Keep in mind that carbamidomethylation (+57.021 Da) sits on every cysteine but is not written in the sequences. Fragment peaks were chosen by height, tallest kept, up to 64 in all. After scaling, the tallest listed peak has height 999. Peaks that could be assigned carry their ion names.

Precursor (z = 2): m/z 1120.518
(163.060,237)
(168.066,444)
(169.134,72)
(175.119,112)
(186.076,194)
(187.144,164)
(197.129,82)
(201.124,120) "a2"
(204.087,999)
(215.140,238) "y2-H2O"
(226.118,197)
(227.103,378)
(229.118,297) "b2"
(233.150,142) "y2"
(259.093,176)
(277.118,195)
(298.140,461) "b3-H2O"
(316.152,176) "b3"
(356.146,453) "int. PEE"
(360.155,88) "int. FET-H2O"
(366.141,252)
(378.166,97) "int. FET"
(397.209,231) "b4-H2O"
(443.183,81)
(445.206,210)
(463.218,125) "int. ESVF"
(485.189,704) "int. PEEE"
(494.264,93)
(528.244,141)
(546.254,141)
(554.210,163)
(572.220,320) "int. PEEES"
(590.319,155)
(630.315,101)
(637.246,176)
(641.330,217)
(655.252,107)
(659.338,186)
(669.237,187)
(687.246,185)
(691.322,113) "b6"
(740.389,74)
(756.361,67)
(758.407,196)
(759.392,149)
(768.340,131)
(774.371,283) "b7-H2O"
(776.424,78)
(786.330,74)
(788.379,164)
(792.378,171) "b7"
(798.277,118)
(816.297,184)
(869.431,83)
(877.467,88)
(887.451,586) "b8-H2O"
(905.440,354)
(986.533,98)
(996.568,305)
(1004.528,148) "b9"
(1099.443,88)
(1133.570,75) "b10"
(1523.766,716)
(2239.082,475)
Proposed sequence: VESVFETLVEDSPEEESTLT (confidence 0.90)
Modifications: none
Calculated monoisotopic mass: 2239.0267 Da
Cleavages seen: 7 of 19
Specificity: one end was not made by the enzyme
Residues the ladder does not order: V1-E2, V4-E6, L8-V9, D11-T18, L19-T20

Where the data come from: The sample was prepared from Mus musculus. The sample: strain: NOD; material: pancreatic islets. Peptides were produced with trypsin as the protease. Instrument for these spectra: timsTOF. Fragment m/z values are singly charged equivalents where a charge could be assigned, and as recorded otherwise.